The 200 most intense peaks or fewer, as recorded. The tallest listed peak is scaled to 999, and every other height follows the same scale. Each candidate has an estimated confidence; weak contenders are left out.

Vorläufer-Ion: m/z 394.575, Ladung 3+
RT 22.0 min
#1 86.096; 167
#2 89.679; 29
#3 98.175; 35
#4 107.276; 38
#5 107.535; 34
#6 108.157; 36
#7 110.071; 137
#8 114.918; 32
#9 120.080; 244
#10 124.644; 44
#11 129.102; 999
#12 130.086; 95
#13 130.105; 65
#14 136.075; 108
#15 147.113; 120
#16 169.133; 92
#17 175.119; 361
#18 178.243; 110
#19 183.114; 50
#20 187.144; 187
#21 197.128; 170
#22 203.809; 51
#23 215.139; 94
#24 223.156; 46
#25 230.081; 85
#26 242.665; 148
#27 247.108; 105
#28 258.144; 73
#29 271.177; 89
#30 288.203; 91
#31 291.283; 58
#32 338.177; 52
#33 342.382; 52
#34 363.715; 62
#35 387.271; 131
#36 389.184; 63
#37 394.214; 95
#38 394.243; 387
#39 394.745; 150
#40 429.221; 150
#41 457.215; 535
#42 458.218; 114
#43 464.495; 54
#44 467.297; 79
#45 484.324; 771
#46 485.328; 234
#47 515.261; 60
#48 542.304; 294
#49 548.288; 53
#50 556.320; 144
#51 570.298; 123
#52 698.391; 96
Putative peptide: RNGELKPVIR
Conf.: 99%
Mods: none
Molecular formula: C51H92N18O14
Protein's organism: Prevotella intermedia
Order not shown by the fragments: R1-E4
Fragment ions: 86.096: imm. L/I, 175.119: y1, 242.665: y4(2+), 271.177: y2-NH3, 288.203: y2, 387.271: y3, 429.221: a4, 457.215: b4, 458.218: b4 iso1, 467.297: y4-NH3, 484.324: y4, 485.328: y4 iso1, 542.304: a5, 570.298: b5, 698.391: b6

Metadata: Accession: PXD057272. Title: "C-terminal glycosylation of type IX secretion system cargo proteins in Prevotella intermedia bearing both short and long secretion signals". Sample source (organism): Prevotella intermedia ATCC 25611 = DSM 20706. The sample: strain: ATCC 25611; medium: brain-heart infusion and tryptic soy broth with hemin, vitamin K and cysteine; time: 24 h growth. Enzymatic digestion was performed using trypsin. Spectra were acquired on Orbitrap Fusion Lumos.